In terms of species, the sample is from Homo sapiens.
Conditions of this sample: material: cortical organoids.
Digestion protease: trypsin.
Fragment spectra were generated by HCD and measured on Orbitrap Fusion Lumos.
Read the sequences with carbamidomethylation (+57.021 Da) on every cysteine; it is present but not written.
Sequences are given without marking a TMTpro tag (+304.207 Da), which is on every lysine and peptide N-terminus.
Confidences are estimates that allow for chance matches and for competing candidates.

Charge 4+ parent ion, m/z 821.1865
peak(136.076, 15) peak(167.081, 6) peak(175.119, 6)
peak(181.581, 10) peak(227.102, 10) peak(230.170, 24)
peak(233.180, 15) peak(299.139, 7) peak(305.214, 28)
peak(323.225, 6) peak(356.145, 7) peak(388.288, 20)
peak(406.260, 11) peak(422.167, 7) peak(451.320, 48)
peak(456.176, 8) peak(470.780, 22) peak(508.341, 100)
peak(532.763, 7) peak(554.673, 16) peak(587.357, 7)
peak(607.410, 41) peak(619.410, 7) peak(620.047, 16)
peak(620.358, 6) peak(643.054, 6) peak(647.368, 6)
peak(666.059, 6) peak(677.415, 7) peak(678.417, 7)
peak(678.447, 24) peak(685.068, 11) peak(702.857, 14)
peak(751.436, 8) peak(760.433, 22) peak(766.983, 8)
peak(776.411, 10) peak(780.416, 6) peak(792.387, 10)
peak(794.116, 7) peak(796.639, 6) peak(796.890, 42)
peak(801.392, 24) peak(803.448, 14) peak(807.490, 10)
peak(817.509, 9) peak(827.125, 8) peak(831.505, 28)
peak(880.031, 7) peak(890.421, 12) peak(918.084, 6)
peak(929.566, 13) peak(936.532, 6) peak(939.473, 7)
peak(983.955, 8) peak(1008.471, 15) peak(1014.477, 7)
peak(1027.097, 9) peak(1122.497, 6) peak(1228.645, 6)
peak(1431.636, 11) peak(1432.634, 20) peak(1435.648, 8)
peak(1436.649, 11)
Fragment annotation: 305.214 [intact tag], 356.145 [internal EEP], 451.320 [y1+], 508.341 [y2+], 554.673 [b6+++], 607.410 [y3+], 620.047 [b8+++], 678.447 [y4+], 766.983 [b5++], 807.490 [y5+], 831.505 [b6++], 880.031 [b7++], 929.566 [b8++], 936.532 [y6+]
Proposed peptides:
* KFSKEEPVS(+79.97)S(+79.97)GPEEAVGK | 99%
PTMs: phosphorylation on S9 and phosphorylation on S10 | Chemical formula: C115[13C]28H235N25[15N]8O48P2 | Precursor error: +0.9 ppm | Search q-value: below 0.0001 | Protein match: Nucleolar protein 56 (NOP56, O00567) | Residues: 561-578 | Measured neutral mass: 3280.717 Da